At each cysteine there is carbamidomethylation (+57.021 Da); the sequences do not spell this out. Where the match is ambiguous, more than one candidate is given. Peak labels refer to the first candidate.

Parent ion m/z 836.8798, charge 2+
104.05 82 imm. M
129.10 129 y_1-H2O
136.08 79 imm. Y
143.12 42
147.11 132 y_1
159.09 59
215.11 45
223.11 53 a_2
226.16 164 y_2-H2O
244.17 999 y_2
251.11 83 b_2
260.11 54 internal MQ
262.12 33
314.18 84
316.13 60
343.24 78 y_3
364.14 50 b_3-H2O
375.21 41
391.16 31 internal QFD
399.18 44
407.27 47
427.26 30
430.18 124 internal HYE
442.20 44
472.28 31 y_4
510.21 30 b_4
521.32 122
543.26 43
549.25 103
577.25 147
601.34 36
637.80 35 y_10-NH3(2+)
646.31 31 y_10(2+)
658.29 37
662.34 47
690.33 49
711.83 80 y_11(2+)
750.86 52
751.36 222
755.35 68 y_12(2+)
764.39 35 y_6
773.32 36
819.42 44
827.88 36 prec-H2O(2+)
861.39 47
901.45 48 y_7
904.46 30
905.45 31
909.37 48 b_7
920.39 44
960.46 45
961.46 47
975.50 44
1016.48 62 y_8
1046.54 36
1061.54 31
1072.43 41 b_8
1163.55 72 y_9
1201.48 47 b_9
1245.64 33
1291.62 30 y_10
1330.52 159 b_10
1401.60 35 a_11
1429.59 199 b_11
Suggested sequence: YSMQFDHYEEVPK - 99%
PTMs: none
Formula: C76H105N17O24S
Calculated mass: 1671.7239 Da
Precursor mass error: +12.6 ppm
Share of listed intensity explained: 63%
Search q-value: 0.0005
Stretches of unproven order: none

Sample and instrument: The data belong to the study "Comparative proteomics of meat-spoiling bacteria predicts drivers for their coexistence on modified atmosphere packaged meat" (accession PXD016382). Recorded for this sample: material: bacterial cells; medium: meat simulation medium; time: exponential growth phase. The protein sample was treated with trypsin for digestion. Instrument used: Q Exactive HF-X. Fragmentation used: HCD.